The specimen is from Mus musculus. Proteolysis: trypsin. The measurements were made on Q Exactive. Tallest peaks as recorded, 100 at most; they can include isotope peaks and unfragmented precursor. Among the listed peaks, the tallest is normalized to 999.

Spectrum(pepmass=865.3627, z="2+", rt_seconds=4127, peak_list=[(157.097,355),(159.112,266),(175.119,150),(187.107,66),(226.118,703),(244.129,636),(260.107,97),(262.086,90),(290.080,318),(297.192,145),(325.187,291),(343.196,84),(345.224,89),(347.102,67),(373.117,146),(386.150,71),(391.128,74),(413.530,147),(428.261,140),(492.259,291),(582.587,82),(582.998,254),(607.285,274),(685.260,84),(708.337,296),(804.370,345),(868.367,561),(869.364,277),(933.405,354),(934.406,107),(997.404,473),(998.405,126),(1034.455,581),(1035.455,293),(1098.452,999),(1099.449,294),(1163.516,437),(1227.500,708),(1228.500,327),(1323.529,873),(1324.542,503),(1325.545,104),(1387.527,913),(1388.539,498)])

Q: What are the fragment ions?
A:
175.119  y1
345.224  y3
492.259  y4
607.285  y5
708.337  y6
868.367  y7
997.404  y8
1098.452  y9
1227.500  y10
1387.527  y11
157.097  b2
244.129  b3
343.196  b4
428.261  y4-CH4SO
804.370  y7-CH4SO
933.405  y8-CH4SO
1034.455  y9-CH4SO
1323.529  y11-CH4SO
685.260  y11-H2O 2+
226.118  b3-H2O
325.187  b4-H2O
159.112  int. VS-CO
187.107  int. VS
260.107  int. VC[Carbamidomethyl]
262.086  int. C[Carbamidomethyl]T
290.080  int. C[Carbamidomethyl]E
373.117  int. C[Carbamidomethyl]ET-H2O
391.128  int. C[Carbamidomethyl]ET
869.364  y7 isotope
934.406  y8-CH4SO isotope
998.405  y8 isotope
1035.455  y9-CH4SO isotope
1099.449  y9 isotope
1228.500  y10 isotope
1324.542  y11-CH4SO isotope
1325.545  y11-CH4SO 2nd isotope
1388.539  y11 isotope

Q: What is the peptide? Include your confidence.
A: GVSVC[Carbamidomethyl]ETEC[Carbamidomethyl]TDM[Oxidation]GLR, high, 99%

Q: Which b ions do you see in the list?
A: b2, b3 and b4.

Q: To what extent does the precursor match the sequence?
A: The computed m/z is 865.3631; the error is therefore -0.5 ppm.

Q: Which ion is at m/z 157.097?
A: m/z 157.097 is identified as b2, representing the first 2 residues (GV), charge 1+.

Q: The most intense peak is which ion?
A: m/z 1098.452: y9, the last 9 residues (TECTDMGLR), charge 1+.